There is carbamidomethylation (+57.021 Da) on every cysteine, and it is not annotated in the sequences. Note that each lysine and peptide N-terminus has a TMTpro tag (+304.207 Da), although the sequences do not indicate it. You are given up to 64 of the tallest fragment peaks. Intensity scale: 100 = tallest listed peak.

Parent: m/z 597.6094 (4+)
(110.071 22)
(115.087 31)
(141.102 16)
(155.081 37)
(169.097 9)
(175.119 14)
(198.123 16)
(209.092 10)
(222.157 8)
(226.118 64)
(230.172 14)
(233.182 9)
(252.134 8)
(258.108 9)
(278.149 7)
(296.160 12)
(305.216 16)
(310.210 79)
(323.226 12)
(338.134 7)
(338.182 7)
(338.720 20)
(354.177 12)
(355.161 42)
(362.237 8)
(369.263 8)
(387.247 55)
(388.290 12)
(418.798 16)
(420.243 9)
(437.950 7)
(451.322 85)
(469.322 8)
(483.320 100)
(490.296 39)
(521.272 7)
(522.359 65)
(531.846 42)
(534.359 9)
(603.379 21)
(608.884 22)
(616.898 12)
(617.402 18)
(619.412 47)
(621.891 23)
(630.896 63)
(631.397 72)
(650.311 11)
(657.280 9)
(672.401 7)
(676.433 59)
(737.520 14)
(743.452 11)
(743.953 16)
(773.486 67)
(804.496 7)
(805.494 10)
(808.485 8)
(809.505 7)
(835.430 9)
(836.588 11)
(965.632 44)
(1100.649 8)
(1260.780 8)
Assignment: KVEPPTPQEPGPAK [0.99]
Molecular formula: C90[13C]21H182N20[15N]6O30; Theoretical neutral mass: 2386.4042 Da; Cleavages seen: 11 of 13; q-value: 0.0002; Protein: Myosin phosphatase Rho-interacting protein (MPRIP, Q6WCQ1); Position in protein: 161-174; Species: Homo sapiens; Precursor neutral mass: 2386.408 Da; Residues the ladder does not order: P5-T6, P7-Q8
Peak annotations:
141.102	int. PA-CO
155.081	int. PG
169.097	int. PA
198.123	int. PQ-CO
226.118	int. PQ
252.134	int. PGP
258.108	int. QE
278.149	int. PPT-H2O
296.160	int. PPT
305.216	tag ion
310.210	y3^2+
338.720	y4^2+
355.161	int. PQE
369.263	b1^2+
387.247	y5^2+
418.798	b2^2+
451.322	y1
483.320	b3^2+
521.272	int. PPTPQ
522.359	y2
531.846	b4^2+
619.412	y3
621.891	b6-H2O^2+
630.896	b6^2+
631.397	b6^2+ isotope
676.433	y4
737.520	b1
743.452	b8^2+
743.953	b8^2+ isotope
773.486	y5
836.588	b2
965.632	b3
1260.780	b6

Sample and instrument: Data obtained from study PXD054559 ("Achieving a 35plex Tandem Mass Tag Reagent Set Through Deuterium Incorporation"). Sample organism: Homo sapiens. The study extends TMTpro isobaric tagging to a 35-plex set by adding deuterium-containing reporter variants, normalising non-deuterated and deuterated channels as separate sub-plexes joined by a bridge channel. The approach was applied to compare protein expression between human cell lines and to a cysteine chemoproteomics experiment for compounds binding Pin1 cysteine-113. Conditions of this sample: material: cells. The enzyme used for digestion was trypsin. Fragmentation used: HCD.